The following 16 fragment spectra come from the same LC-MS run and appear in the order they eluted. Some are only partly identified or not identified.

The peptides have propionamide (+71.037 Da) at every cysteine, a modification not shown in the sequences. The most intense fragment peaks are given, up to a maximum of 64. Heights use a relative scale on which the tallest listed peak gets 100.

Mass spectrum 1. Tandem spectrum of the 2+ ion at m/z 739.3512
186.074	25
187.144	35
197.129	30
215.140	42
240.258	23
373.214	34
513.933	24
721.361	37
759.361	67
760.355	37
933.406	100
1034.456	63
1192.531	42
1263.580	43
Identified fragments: y(8) 933.406, y(7) 759.361, b(10) 1034.456, y(12) 1263.580, y(11) 1192.531, b(2) 215.140, a(2) 187.144, b(4) 373.214, b(2)-18 197.129
Candidates: {"ITASATCGEEAPTR": 0.90}

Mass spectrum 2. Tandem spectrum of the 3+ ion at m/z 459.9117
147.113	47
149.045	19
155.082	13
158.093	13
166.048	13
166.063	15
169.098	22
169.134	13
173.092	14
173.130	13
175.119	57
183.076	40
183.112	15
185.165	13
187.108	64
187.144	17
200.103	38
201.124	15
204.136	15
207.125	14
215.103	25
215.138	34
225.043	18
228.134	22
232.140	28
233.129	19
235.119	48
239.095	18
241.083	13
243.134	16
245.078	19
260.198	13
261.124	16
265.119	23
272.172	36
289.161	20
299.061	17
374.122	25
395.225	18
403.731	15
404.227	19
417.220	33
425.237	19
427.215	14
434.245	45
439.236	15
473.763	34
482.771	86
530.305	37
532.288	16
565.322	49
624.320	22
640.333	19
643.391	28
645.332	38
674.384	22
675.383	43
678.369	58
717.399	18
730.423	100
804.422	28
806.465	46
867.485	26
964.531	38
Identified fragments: y(7) 730.423, y(9)^2+ 482.771, y(1) 175.119, y(8)^2+ 434.245, b(2)-17 183.076, b(2) 200.103, y(12)-17^2+ 645.332, y(9) 964.531, y(5) 530.305, y(9)-18^2+ 473.763, y(4) 417.220, y(6) 643.391, y(2) 232.140, y(8) 867.485, y(3) 289.161, y(8)-18^2+ 425.237, y(1)-17 158.093
Candidates: {"AQDVPHSLLQGGR": 0.99}

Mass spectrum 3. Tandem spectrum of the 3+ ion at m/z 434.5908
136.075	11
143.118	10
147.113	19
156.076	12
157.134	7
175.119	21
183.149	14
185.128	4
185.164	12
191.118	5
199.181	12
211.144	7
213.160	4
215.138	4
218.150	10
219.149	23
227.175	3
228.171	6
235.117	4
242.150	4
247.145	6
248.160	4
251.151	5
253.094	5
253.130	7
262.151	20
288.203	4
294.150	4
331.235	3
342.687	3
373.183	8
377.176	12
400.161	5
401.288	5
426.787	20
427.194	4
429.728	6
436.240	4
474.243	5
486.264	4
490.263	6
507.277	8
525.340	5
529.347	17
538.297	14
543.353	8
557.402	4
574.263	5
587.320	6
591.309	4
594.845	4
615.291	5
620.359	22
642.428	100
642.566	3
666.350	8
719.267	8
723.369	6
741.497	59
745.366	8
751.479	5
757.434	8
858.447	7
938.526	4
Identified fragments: y(1) 147.113, y(9)^2+ 538.297, a(2) 199.181, y(2) 218.150, b(6)^2+ 373.183, b(6) 745.366, b(7) 858.447, b(7)^2+ 429.728, y(5) 557.402, b(8)^2+ 486.264, y(8) 938.526, y(10)^2+ 594.845, b(2) 227.175, y(3) 331.235
Candidates: {"LLHDHELLLAK": 0.99}

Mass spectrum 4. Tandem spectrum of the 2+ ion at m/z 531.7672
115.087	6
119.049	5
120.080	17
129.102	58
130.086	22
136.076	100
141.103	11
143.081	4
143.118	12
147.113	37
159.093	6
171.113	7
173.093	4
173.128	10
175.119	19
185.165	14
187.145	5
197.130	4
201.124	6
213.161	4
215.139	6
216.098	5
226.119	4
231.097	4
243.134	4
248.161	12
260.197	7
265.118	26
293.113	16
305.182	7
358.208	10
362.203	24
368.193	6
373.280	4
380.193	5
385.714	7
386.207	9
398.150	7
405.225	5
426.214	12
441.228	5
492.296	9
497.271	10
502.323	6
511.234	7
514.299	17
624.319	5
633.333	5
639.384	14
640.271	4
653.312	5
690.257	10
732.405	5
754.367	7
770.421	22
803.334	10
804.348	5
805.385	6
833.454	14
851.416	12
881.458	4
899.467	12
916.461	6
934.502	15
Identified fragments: imm(Y) 136.076, y(1)-18 129.102, y(1) 147.113, a(2) 265.118, y(6) 770.421, y(1)-17 130.086, b(2) 293.113, y(5) 639.384, y(7) 899.467, b(5) 690.257, b(6) 803.334, int. MHEL 511.234, y(2) 260.197, y(6)^2+ 385.714, int. EMH 398.150, int. EL-28 215.139, y(4) 502.323, y(7)-18^2+ 441.228, int. HEL 380.193, y(3) 373.280, int. EL 243.134, y(7)-18 881.458
Candidates: {"YEMHELLK": 0.99}
Probable second peptide in the scan: KTTVLDVMR, 2+, precursor 531.80. Ions: y(1) 175.119, y(3) 405.225, y(6) 732.405, y(7) 833.454, y(8) 934.502

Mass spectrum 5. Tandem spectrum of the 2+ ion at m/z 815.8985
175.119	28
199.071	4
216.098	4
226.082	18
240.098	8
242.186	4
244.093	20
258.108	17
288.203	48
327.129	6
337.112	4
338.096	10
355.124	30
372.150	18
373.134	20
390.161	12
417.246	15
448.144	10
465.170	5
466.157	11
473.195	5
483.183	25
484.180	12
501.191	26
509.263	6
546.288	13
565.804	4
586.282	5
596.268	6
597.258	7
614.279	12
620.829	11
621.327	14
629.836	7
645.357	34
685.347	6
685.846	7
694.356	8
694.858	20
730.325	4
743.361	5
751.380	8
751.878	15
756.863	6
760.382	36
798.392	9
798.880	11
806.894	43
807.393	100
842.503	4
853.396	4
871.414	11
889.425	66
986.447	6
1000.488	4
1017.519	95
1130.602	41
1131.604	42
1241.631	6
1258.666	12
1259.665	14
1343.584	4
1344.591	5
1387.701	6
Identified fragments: parent-17^2+ 807.393, y(8) 1017.519, y(7) 889.425, y(2) 288.203, parent-18^2+ 806.894, y(9) iso1 1131.604, y(9) 1130.602, y(6) 760.382, y(5) 645.357, b(3)-18 355.124, y(1) 175.119, b(4) 501.191, b(4)-18 483.183, b(3) 373.134, b(2) 244.093, int. NEQ 372.150, b(2)-18 226.082, int. EQ 258.108, y(3) 417.246, y(10)-17^2+ 621.327, y(10) iso1 1259.665, y(4) 546.288, y(10) 1258.666, b(5) 614.279, b(7) 871.414, y(10)-18^2+ 620.829, y(11)^2+ 694.356, y(12)^2+ 751.380, int. EQ-18 240.098, y(10)^2+ 629.836, y(11)-17^2+ 685.846, b(5)-17 597.258, y(11) 1387.701, y(11)-18^2+ 685.347, y(8)^2+ 509.263, y(10)-17 1241.631, b(8) 986.447, b(5)-18 596.268, y(6)-17 743.361, a(5) 586.282, a(4) 473.195, b(11) iso1 1344.591, y(9)^2+ 565.804, a(2) 216.098, y(8)-17 1000.488, b(11) 1343.584, int. IK 242.186, b(7)-18 853.396
Candidates: {"ENEQIKEDVEEIR": 0.99}

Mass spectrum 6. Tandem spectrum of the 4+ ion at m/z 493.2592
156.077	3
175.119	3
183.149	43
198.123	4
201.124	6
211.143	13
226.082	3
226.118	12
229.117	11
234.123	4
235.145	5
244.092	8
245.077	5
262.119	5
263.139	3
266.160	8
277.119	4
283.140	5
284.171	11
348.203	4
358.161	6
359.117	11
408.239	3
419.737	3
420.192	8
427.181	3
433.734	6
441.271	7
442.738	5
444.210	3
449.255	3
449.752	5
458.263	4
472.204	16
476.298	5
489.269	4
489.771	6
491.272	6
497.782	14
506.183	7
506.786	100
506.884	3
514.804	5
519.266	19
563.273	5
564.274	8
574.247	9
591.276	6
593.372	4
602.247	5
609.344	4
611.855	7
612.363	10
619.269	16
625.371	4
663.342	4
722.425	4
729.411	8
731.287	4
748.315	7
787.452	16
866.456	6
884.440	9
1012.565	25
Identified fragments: y(9)^2+ 506.786, int. PI-28 183.149, y(9) 1012.565, int. PQGHV 519.266, b(4) 472.204, b(5) 619.269, y(7) 787.452, int. PI 211.143, int. PQ 226.118, y(2) 284.171, int. DEN 359.117, b(2) 229.117, int. EN 244.092, y(2)-18 266.160, b(6) 748.315, int. DENF 506.183, y(11)^2+ 611.855, b(3) 358.161, a(5) 591.276, a(2) 201.124, int. PQG 283.140, y(4)-18 476.298, int. DE 245.077, b(5)-17 602.247, y(8)-17^2+ 449.752, int. NF 262.119, int. PLH 348.203, int. PQ-28 198.123, y(5) 593.372, y(8)^2+ 458.263, b(6)-17 731.287, int. FE 277.119, int. NF-28 234.123, y(11)^3+ 408.239, int. EN-18 226.082, a(4) 444.210
Candidates: {"LDENFEPIPQGHVPLHK": 0.99}

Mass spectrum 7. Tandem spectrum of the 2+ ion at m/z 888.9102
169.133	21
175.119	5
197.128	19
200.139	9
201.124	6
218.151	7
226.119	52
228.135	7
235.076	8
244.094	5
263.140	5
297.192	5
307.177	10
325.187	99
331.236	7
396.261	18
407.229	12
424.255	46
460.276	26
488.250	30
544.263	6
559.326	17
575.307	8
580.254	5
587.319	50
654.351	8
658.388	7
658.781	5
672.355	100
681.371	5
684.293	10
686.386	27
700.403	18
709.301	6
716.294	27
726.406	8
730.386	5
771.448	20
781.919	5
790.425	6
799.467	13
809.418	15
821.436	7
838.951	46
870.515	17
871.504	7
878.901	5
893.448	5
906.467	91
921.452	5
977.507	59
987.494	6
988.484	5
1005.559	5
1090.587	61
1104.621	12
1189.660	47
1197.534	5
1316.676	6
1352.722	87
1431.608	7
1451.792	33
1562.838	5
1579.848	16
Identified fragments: b(12)^2+ 716.294, b(2) 235.076, b(12) 1431.608, b(11)^2+ 658.781
Candidates: {"SM[Oxidation]EM[Oxidation]LVEHQAQDILT": 0.60, "another sequence or form": 0.40}

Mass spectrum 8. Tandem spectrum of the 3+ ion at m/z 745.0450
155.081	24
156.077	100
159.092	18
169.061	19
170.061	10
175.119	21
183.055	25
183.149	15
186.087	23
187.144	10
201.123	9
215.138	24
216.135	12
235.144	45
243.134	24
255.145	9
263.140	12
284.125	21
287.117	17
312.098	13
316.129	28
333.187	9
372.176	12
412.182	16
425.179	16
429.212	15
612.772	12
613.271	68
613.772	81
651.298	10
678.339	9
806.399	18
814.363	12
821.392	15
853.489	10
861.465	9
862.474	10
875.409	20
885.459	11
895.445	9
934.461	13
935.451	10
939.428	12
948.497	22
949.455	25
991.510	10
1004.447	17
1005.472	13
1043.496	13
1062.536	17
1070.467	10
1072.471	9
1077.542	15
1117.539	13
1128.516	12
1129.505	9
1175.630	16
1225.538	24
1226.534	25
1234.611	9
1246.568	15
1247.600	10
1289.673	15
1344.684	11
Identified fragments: y(8) 948.497, y(9) 1077.542, b(9) 1043.496, b(2) 216.135, y(7) iso1 862.474, y(7) 861.465
Candidates: {"SKLEQQVDDLESSLEQEKK": 0.90}
Probable second peptide in the scan: IEELEEEIEAER, 2+, precursor 744.86. Ions: y(1) 175.119, b(2) 243.134, b(3) 372.176, y(7) 875.409, y(8) 1004.447, y(9) 1117.539

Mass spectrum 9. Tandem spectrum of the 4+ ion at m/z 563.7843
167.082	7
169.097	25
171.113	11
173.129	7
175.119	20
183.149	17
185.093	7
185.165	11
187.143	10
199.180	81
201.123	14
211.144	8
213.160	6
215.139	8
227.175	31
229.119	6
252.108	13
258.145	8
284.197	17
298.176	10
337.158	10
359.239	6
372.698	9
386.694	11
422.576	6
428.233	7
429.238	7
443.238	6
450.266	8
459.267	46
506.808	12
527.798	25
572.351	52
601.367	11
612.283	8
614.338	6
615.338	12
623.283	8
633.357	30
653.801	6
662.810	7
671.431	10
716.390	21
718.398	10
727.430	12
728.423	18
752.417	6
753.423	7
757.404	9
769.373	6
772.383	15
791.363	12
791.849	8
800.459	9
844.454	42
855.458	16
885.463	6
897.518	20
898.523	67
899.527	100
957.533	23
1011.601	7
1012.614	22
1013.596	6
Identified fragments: y(5) 572.351, y(4) 459.267, y(1) 175.119, b(2) 252.108, b(13)^2+ 791.363, y(6) 671.431, y(7) 800.459, b(5) 623.283, b(10)^2+ 612.283, b(11)^2+ 662.810, b(11)-18^2+ 653.801
Candidates: {"NHEELKVDEETQEVLGNLR": 0.99}

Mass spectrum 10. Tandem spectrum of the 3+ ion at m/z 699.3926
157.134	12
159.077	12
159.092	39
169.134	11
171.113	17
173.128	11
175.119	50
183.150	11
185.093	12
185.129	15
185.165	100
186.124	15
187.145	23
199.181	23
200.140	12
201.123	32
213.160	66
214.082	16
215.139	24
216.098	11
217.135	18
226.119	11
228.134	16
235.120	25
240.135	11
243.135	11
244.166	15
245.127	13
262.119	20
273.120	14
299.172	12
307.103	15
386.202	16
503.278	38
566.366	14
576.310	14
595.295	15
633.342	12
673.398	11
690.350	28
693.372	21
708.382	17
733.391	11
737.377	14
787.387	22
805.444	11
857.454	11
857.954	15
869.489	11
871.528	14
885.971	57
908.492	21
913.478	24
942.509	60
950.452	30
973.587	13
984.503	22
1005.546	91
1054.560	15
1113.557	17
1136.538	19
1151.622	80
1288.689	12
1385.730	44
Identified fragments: a(2) 185.165, y(10) 1151.622, b(2) 213.160, y(17)^2+ 942.509, y(16)^2+ 885.971, y(1) 175.119, y(12) 1385.730, y(12)^2+ 693.372, int. IGSQ 386.202, y(15)^2+ iso1 857.954, y(9) 1054.560, int. GSQ 273.120, y(10)^2+ 576.310, y(11) 1288.689, y(15)^2+ 857.454
Candidates: {"VLIGSQLPHPFGLTLYGQR": 0.90}

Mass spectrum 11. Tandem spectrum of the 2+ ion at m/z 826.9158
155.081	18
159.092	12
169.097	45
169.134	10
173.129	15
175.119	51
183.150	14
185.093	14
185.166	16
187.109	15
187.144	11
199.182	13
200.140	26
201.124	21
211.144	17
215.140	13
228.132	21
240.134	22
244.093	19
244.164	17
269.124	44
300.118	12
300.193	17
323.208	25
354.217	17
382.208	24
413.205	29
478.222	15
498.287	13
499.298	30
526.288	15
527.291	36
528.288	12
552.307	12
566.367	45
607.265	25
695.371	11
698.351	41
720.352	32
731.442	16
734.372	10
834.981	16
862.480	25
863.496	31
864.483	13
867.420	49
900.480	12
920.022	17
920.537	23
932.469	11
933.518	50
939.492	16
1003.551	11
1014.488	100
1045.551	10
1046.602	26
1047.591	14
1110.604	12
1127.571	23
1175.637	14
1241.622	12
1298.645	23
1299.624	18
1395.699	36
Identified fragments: y(8) 1014.488, y(1) 175.119, y(7) 867.420, b(2)-18 169.097, int. PGN 269.124, y(12)^2+ 698.351, y(12) 1395.699, y(6) 720.352, y(5) 607.265, int. PGNI 382.208, y(9) 1127.571, y(11) 1298.645, b(3)-18 240.134, b(2) 187.109, y(4) 478.222, y(10) 1241.622
Candidates: {"VSAPGNIFFLETSDR": 0.99}

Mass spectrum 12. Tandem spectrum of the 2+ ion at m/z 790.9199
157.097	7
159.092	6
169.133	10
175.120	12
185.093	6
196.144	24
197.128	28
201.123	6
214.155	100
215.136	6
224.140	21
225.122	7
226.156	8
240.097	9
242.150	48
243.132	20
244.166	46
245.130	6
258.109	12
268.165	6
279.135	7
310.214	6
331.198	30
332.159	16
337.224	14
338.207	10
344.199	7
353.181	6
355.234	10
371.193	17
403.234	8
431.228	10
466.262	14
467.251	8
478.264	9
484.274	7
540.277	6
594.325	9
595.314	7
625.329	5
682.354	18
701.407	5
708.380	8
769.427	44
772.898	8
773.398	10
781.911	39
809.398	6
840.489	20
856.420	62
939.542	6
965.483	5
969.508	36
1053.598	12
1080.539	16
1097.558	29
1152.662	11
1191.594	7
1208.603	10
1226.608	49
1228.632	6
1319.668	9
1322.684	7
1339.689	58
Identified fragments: a(2) 214.155, y(8) 856.420, y(12) 1339.689, y(11) 1226.608, b(2) 242.150, y(2) 244.166, parent-18^2+ 781.911, y(9) 969.508, y(3) 331.198, y(10) 1097.558, b(2)-18 224.140, int. IE 243.132, y(6) 682.354, int. IEQ 371.193, int. FSP 332.159, y(10)-17 1080.539, b(3)-18 337.224, b(4)-18 466.262, int. EQ 258.109, y(11)-18 1208.603, b(3) 355.234, b(3)-17 338.207, y(4) 478.264, int. EQ-18 240.097, b(12)-18 1319.668, b(5)-18 594.325, b(4)-17 467.251, y(2)-18 226.156, b(4) 484.274, b(2)-17 225.122, b(5)-17 595.314, int. SP-28 157.097, y(10)-18^2+ 540.277, int. SP 185.093, int. IEQ-18 353.181, int. LS 201.123, y(5) 625.329
Candidates: {"QIIEQLSSGFFSPK": 0.99}

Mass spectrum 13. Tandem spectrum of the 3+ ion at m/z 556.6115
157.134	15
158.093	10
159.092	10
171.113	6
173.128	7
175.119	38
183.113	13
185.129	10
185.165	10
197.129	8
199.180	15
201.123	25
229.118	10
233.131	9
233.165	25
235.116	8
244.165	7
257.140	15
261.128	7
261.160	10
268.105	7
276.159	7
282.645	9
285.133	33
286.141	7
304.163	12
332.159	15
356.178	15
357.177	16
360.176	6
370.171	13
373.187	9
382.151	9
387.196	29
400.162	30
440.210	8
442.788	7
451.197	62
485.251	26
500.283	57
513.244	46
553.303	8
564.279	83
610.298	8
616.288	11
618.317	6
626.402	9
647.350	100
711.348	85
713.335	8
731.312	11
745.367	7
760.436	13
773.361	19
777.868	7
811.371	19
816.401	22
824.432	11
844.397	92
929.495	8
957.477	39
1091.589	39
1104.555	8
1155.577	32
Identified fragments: y(5)-64 647.350, b(7) 844.397, y(5) 711.348, y(4) 564.279, y(3) 451.197, y(4)-64 500.283, b(4) 513.244, b(8) 957.477, y(9)-64 1091.589, y(1) 175.119, int. FH 285.133, y(9) 1155.577, int. DFH 400.162, y(3)-64 387.196, a(4) 485.251, a(2) 201.123, int. IF-28 233.165, a(7) 816.401, b(6) 773.361, int. PYA 332.159, y(5)^2+ 356.178, int. AI-28 157.134, int. FH-28 257.140, y(6)-64 760.436, y(2) 304.163, y(6) 824.432, y(1)-17 158.093, int. IF 261.160, int. AI 185.129, b(2) 229.118, int. LM[Oxidation]-28 233.131, y(4)^2+ 282.645, b(9) 1104.555, b(5) 610.298, a(6) 745.367, int. LM[Oxidation] 261.128, y(12)^2+ 777.868
Candidates: {"LDFHPYAIFLM[Oxidation]ER": 0.99}

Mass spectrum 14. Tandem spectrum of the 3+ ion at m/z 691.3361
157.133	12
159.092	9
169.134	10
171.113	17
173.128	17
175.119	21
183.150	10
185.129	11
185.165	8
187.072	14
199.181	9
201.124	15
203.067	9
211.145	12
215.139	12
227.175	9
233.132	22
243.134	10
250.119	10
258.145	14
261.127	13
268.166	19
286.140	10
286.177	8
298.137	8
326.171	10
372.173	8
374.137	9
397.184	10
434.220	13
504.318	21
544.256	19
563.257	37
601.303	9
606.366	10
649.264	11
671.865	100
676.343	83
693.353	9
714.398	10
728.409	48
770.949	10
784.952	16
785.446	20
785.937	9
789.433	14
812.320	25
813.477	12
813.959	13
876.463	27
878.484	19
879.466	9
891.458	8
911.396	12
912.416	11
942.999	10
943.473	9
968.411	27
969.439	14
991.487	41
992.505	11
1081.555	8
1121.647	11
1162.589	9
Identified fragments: y(5) 676.343, y(8) 991.487, y(4) 563.257, y(7) 876.463, b(9) 968.411, b(7) 812.320, y(1) 175.119, y(6) 789.433, y(3) 434.220, b(8) 911.396, b(6) 649.264, int. GID 286.140, int. PM[Oxidation]E 374.137
Candidates: {"APM[Oxidation]EFGYVGIDSILEQMR": 0.90}

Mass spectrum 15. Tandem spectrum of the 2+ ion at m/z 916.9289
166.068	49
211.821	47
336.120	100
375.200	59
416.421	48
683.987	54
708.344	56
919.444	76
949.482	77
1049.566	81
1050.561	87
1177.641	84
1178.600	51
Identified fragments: b(3) 336.120, y(7) 949.482, y(3) 375.200, y(5) 708.344
Candidates: {"GYDFCQVLQWFAER": 0.90}

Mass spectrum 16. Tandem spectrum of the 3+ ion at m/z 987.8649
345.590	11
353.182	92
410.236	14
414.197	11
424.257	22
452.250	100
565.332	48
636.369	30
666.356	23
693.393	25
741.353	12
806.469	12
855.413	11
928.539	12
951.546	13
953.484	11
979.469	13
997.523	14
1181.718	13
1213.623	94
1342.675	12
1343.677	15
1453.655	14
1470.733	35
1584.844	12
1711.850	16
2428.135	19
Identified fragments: b(4) 452.250, y(11) 1213.623, b(3) 353.182, b(5) 565.332, y(13) 1470.733, b(6) 636.369, b(7) 693.393, y(6) 666.356, a(4) 424.257, y(15) 1711.850, y(12) iso1 1343.677, b(9)-18 951.546, b(8) 806.469, y(12) 1342.675
Candidates: {"[Gln->pyro-Glu]-QLQVLAGIYPIAQIQEPYTSVGYLASR": 0.90}

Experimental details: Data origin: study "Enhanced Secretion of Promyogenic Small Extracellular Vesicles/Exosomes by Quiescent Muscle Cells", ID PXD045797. Source organism: Mus musculus. Exosome pellets from ultracentrifugation, lysed, 50 µg run on SDS-PAGE, lanes cut into 10 slices, reduced, alkylated, in-gel trypsin digest, C18 tip desalting; nanoLC on PepMap C18 25 cm column, 60 min gradient, Orbitrap Exploris 240. Recorded for this sample: strain: C2C12A2 myoblast subclone; material: small extracellular vesicles (exosomes) from culture supernatant; extract: ultracentrifugation exosome pellet, SDS-PAGE in-gel trypsin digest. Enzymatic digestion was performed using trypsin. Setup: Orbitrap Exploris 240, HCD.